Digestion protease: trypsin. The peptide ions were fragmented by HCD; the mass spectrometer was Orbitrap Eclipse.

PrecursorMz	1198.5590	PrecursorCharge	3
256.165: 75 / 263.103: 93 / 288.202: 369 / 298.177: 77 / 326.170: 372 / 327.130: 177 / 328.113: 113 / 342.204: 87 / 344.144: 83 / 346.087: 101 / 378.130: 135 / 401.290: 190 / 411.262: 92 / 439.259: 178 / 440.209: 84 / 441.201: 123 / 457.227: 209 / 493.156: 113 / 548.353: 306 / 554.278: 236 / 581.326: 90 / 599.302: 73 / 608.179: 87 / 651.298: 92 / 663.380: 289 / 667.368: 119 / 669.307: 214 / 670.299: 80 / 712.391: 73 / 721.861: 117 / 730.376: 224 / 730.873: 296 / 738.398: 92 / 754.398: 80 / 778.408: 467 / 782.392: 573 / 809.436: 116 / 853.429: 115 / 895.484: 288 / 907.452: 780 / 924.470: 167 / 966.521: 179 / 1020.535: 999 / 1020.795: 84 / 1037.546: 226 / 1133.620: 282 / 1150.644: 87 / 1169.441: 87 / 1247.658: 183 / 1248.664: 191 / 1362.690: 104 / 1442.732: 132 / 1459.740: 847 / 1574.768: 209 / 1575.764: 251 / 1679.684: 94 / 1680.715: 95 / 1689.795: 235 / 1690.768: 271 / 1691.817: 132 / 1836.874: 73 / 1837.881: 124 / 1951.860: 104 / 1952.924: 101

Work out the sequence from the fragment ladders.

Given a precursor m/z of 1198.5590 and a charge of 3+, the neutral mass equals 3592.655 Da.

y ions in order from the C-terminus, measured from water plus a proton (19.018):
y2 288.202: +269.184 = perhaps L/I + R (order unknown)
y3 401.290: +113.088 = L/I
y4 548.353: +147.063 = F
y5 663.380: +115.027 = D
y6 778.408: +115.028 = D
y7 907.452: +129.044 = E
y8 1020.535: +113.083 = L/I
y9 1133.620: +113.085 = L/I
y10 1247.658: +114.038 = N
y11 1362.690: +115.032 = D
y12 1459.740: +97.050 = P
y13 1574.768: +115.028 = D
y14 1689.795: +115.027 = D
y15 1836.874: +147.079 = F
Difference between MH+ and the last y ion: 1756.79 = a gap (residues unknown)

b-ion series, N-terminus onward, starting at 1.007 (a proton):
b ion 342.204: +341.197 = a gap (residues unknown)
b ion 457.227: +115.023 = D
b ion 554.278: +97.051 = P
b ion 669.307: +115.029 = D
b ion 782.392: +113.085 = L/I
b ion 895.484: +113.092 = L/I
b ion 966.521: +71.037 = A
b ion 1037.546: +71.025 = A
b ion 1150.644: +113.098 = L/I

Given the precursor mass, the b ion at 1150.644 and the y ion at 1836.874 break bonds that are 607.15 apart: a gap (residues unknown)

Together the steps give [341.197]DPDLLAAL[607.15]FDDPDNLLEDDFL[269.184], with each open stretch written as its mass. L = Leu or Ile.

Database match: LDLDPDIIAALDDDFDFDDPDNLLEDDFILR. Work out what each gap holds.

341.197 = LDL (calculated 341.195)
607.15 = DDDFD (calculated 607.176)
269.184 = LR (calculated 269.185)
The peptide's calculated mass is 3592.662 Da.

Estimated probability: 99%
Marked peaks:
m/z 256.165: int. IAA
m/z 263.103: int. DF
m/z 288.202: y2
m/z 326.170: int. LDP
m/z 327.130: int. PDN
m/z 328.113: int. DPD
m/z 342.204: b3
m/z 344.144: int. DLD
m/z 346.087: int. DDD
m/z 378.130: int. DDF
m/z 401.290: y3
m/z 441.201: int. DLDP
m/z 457.227: b4
m/z 493.156: int. DDDF
m/z 548.353: y4
m/z 554.278: b5
m/z 581.326: int. PDIIAA
m/z 651.298: b6-H2O
m/z 663.380: y5
m/z 669.307: b6
m/z 721.861: y12-NH3++
m/z 730.376: y12++
m/z 730.873: y12++ isotope
m/z 754.398: a7
m/z 778.408: y6
m/z 782.392: b7
m/z 895.484: b8
m/z 907.452: y7
m/z 966.521: b9
m/z 1020.535: y8
m/z 1037.546: b10
m/z 1133.620: y9
m/z 1150.644: b11
m/z 1247.658: y10
m/z 1248.664: y10 isotope
m/z 1362.690: y11
m/z 1442.732: y12-NH3
m/z 1459.740: y12
m/z 1574.768: y13
m/z 1575.764: y13 isotope
m/z 1689.795: y14
m/z 1836.874: y15
m/z 1837.881: y15 isotope
m/z 1951.860: y16